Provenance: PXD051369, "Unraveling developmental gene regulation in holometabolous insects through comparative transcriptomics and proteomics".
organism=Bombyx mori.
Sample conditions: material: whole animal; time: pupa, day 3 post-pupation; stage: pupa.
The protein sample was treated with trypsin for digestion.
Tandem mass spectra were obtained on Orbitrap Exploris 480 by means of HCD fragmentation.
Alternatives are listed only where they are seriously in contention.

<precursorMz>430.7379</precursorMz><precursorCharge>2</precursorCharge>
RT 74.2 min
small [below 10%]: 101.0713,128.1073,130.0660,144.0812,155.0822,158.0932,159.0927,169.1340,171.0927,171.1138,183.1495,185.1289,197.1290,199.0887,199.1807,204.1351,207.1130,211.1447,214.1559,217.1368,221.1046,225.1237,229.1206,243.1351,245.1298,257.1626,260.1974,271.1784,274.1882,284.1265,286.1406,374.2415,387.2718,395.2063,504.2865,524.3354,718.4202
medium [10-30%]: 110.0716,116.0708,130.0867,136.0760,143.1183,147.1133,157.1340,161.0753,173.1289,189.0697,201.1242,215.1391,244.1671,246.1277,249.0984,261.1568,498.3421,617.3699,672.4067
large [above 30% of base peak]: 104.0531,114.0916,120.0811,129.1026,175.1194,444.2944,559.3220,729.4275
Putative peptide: MGLDGLVR - almost certain, 99%
Modifications: none; Explained intensity: 47%; Cleavages seen: 7 of 7; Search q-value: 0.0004; Protein's organism: Bombyx mori; Residues the ladder does not order: none
Fragment annotation:
m/z 104.05: Imm-M
m/z 143.12: int(GL-CO)
m/z 158.09: y1-NH3
m/z 161.08: a2
m/z 171.11: int(GL)
m/z 175.12: y1
m/z 189.07: b2
m/z 201.12: int(LD-CO)
m/z 229.12: int(LD)
m/z 257.16: y2-NH3
m/z 274.19: y2
m/z 286.14: int(GLD)
m/z 387.27: y3
m/z 444.29: y4
m/z 559.32: y5
m/z 672.41: y6
m/z 729.43: y7